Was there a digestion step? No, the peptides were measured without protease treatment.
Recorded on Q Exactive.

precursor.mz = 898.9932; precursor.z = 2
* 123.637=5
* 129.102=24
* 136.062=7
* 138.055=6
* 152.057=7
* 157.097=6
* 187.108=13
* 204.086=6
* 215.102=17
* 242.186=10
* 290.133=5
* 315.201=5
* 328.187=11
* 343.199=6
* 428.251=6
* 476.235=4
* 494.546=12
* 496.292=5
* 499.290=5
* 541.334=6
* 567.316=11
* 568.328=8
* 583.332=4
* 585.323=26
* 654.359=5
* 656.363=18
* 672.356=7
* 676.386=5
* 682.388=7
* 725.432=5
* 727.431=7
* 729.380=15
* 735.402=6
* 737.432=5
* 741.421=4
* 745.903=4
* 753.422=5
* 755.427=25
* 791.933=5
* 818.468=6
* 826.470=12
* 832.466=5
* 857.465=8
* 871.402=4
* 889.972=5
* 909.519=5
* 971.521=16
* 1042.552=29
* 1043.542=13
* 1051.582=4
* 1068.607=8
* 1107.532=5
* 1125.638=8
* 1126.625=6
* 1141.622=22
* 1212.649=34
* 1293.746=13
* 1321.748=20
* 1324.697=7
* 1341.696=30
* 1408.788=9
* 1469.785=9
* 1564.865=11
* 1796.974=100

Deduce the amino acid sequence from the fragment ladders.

The precursor at m/z 898.9932 with charge 2+ has a neutral mass of 1795.972 Da.

Reading the y ions from the C-terminus, with water plus a proton (19.018) as the start:
y? 290.133: +271.115 = a gap consistent with D + R
y? 476.235: +186.102 = a gap consistent with S + V
y? 672.356: +196.121 = a gap consistent with P + V
y? 729.380: +57.024 = G
y? 857.465: +128.085 = K
y? 971.521: +114.056 = N
y? 1042.552: +71.031 = A
y? 1141.622: +99.070 = V
y? 1212.649: +71.027 = A
y? 1341.696: +129.047 = E
y? 1469.785: +128.089 = K
Spacing between the final y ion and MH+: 327.19 = an open gap

b-ion series, N-terminus onward, starting at 1.007 (a proton):
b2 215.102: +214.095 = a gap consistent with D + V
b3 328.187: +113.085 = L/I
b5 585.323: +257.136 = a gap consistent with A + W, or E + K, or R + T
b6 656.363: +71.040 = A
b7 755.427: +99.064 = V
b8 826.470: +71.043 = A
b10 1068.607: +242.137 = a gap consistent with E + L/I, or K + N
b11 1125.638: +57.031 = G
b13 1321.748: +196.110 = a gap consistent with P + V
b14 1408.788: +87.040 = S
b16 1564.865: +156.077 = a gap consistent with G + V
From the final b ion to the whole peptide (MH+ minus water): 214.10 = a gap consistent with D + V

Given the precursor mass, the b ion at 1408.788 and the y ion at 290.133 break bonds that are 99.07 apart: V
Given the precursor mass, the b ion at 1564.865 and the y ion at 290.133 break bonds that are 57.01 apart: G

Sequence with mass gaps: <214.095>LKEAVANKG<196.110>SVG<214.10>. L = Leu or Ile.

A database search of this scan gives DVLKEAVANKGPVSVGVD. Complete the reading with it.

DV accounts for the 214.095 gap (calc. 214.095).
PV accounts for the 196.110 gap (calc. 196.121).
VD accounts for the 214.10 gap (calc. 214.095).
Total: 1795.968 Da calculated, 1795.972 Da from the precursor.

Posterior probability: 0.99
Fragment annotation:
precursor	1796.97
y13	1212.65
y14	1341.70
y11	1042.55
b5	585.32
b7	755.43
internal-VG-CO	129.10
y12	1141.62
b13	1321.75
b6	656.36
b2	215.10
y10	971.52
y8	729.38
a13	1293.75
a2	187.11
b8	826.47
b16	1564.87
b3	328.19
b5-H2O	567.32
internal-LK	242.19
y15	1469.79
b14	1408.79
b10	1068.61
y9	857.47
b11	1125.64
a7	727.43
y7	672.36
y14-NH3	1324.70
y15++	735.40
internal-KEAV	428.25
internal-VG	157.10
internal-VSVG	343.20
b17++	832.47
b7-H2O	737.43
y3	290.13
precursor-H2O++	889.97
y16++	791.93
y5	476.24
b10-NH3	1051.58
b15-NH3++	745.90